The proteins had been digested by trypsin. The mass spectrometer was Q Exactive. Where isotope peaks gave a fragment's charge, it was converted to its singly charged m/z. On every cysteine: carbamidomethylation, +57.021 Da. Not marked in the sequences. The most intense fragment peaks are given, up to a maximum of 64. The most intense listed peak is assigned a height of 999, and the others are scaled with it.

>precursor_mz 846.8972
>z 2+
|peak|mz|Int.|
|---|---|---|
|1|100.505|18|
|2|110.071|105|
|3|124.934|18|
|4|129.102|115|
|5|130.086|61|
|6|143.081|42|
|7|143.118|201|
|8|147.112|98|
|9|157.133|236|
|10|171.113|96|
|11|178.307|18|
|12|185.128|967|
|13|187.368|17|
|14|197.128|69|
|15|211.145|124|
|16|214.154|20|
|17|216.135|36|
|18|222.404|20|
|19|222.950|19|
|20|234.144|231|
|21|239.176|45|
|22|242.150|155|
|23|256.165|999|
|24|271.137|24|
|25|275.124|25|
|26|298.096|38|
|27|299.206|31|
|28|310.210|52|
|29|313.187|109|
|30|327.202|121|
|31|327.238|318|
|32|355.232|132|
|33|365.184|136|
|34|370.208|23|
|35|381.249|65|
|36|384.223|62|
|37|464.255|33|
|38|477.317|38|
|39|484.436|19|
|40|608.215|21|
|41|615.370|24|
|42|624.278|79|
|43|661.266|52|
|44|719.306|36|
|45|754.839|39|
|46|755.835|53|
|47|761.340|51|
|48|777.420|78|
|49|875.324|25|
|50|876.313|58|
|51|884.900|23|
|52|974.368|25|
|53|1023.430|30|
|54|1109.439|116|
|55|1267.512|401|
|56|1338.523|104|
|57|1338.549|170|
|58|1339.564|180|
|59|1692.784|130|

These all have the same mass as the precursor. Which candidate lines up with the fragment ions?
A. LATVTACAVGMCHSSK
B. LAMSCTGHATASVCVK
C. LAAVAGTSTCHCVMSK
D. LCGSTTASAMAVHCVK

Chosen: C (LAAVAGTSTCHCVMSK). Compare the matched b and y ions: 4 for A, 3 for B, 14 for C and 1 for D.

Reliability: 99%
Matched peaks:
imm H	110.071
y1-H2O	129.102
y1-NH3	130.086
int AA	143.081
int AV-CO	143.118
y1	147.112
a2	157.133
int AV	171.113
b2	185.128
y2-H2O	216.135
y2	234.144
int AAV	242.150
b3	256.165
int CH	298.096
int AAVA	313.187
a4	327.238
b4	355.232
y3	365.184
y4	464.255
y5	624.278
y12-NH3²⁺	661.266
y13²⁺	719.306
y14²⁺	754.839
y6	761.340
y9	1109.439
y11	1267.512
y12	1338.549
y12+i	1339.564
precursor	1692.784